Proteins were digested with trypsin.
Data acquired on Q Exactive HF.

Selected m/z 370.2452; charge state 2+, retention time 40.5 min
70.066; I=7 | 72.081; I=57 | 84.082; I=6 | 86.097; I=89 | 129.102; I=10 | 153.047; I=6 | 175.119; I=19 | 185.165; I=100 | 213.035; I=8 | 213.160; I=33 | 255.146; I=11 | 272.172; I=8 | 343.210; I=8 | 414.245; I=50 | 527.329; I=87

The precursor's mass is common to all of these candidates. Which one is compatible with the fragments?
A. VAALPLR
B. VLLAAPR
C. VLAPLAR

Option B, VLLAAPR. Count the b and y ions that match: 1 for A, 6 for B and 3 for C.

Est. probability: 95%
Peak identities: {"y1 +R": 175.12, "y2 +P": 272.17, "y3 +A": 343.21, "y4 +A": 414.25, "y5 +L": 527.33, "b2 +VL": 213.16, "y2-NH3": 255.15, "a2": 185.17, "immonium P": 70.07, "immonium V": 72.08, "immonium L/I": 86.10}